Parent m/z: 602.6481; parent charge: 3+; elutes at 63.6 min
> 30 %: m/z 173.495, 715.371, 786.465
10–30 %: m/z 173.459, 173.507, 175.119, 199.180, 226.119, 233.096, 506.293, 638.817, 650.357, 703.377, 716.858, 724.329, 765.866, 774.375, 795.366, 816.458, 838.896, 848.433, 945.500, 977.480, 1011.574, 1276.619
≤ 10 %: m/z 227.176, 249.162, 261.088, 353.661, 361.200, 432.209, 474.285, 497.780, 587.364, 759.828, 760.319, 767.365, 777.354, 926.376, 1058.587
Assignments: y1 175.119, internal GAP 226.119, b7-H2O++ 353.661, y2 361.200, y3 474.285, y8-NH3++ 497.780, y8++ 506.293, y4 587.364, b7 724.329, b8-H2O 777.354, y6 786.465, b8 795.366, y8 1011.574
Peptide: HEIEGTGAPQAQLLWR - strong
Modifications: none
Elemental formula: C80H124N24O24
Precursor mass error: +0.2 ppm
Cleavages seen: 7 of 15
Precursor neutral mass: 1804.922 Da
Order taken from the database: H1-G7, P9-Q10, A11-Q12

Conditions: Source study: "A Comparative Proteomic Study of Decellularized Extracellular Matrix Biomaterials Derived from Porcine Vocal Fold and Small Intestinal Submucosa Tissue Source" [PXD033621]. Material from Sus scrofa was analysed. Digestion: trypsin. Mass spectrometer used: Orbitrap Fusion.